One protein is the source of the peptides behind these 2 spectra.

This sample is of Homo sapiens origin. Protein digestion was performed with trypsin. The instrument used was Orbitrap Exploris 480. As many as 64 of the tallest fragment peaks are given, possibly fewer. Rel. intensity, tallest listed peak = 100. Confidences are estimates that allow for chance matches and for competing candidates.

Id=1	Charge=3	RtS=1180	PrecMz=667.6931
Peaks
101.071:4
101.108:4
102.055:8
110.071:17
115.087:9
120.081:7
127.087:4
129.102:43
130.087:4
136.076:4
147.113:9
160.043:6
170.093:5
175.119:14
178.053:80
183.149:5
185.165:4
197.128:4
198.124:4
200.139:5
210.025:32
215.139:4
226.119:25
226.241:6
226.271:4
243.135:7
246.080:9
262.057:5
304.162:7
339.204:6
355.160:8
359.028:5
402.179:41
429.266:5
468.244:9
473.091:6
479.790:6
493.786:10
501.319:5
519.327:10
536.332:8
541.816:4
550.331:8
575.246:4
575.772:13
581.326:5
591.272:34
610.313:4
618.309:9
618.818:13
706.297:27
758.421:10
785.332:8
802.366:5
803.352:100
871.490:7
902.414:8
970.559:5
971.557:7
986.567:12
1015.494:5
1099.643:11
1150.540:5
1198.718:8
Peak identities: y1 +R 175.12 | y2 +E 304.16 | y5 +SAE 591.27 | y6 +N(+0.98) 706.30 | y7 +P 803.35 | y7^2 402.18 | y8 +V 902.41 | y9 +I 1015.49 | b4 519.33 | b7^2 +PQL 429.27 | b8 +E 986.57 | b8^2 493.79 | b9 +I 1099.64 | b9^2 550.33 | b10 +V 1198.72 | y7-H2O 785.33 | b4-H2O 501.32 | b9-NH3^2 541.82 | a1 101.11 | internal VP 197.13 | internal PQ-CO 198.12 | internal LE-CO 215.14 | internal PQ 226.12 | internal LE 243.14 | internal PQL 339.20 | internal PQLE 468.24 | internal PQLEI 581.33 | immonium Q 101.07 | immonium E 102.06 | immonium Y 136.08
Peptide call: KYKVPQLEIVPN(+0.98)SAEER
Conf.: 99%

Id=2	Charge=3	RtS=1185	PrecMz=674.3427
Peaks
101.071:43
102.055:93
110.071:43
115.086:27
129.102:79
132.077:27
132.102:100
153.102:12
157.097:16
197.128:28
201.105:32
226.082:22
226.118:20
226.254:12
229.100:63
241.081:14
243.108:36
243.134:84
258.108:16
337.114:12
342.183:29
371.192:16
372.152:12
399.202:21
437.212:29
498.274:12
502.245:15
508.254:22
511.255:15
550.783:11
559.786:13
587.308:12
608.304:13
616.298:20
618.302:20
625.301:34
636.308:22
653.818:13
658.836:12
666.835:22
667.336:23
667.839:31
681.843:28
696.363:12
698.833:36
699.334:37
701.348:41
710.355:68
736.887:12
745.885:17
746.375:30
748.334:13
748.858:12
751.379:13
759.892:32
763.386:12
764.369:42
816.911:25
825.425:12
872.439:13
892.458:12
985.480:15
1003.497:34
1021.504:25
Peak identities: y1 +L 132.10 | b4 437.21 | b5 +A 508.25 | b6 +Q 636.31 | b7 +Q 764.37 | b8 +K 892.46 | b9 +E 1021.50 | b9^2 511.26 | b10^2 +P 559.79 | b11^2 +M 625.30 | b12^2 +I 681.84 | b13^2 +G 710.36 | b14^2 +V 759.89 | b15^2 +N 816.91 | y2-H2O 243.13 | y3-H2O 371.19 | b6-H2O 618.30 | b9-H2O 1003.50 | b9-H2O^2 502.25 | b10-H2O^2 550.78 | b11-H2O^2 616.30 | b13-H2O^2 701.35 | b14-NH3^2 751.38 | a1 102.06 | internal GV-CO 129.10 | internal GV 157.10 | internal PM-CO 201.11 | internal PM 229.10 | internal NQ 243.11 | internal QE 258.11 | internal PMI 342.18 | internal NQE 372.15 | internal PMIG 399.20 | internal PMIGV 498.27 | immonium Q 101.07 | immonium H 110.07
Peptide call: EGIHAQQKEPMIGVNQEL
Conf.: 99%

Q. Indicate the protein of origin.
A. Alpha-S1-casein (CSN1S1, P02662, Bos taurus).

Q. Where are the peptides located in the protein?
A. KYKVPQLEIVPNSAEER (118-134), EGIHAQQKEPMIGVNQEL (140-157).

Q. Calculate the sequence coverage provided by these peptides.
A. The sequence coverage is 35 of 214 residues, equal to 16%.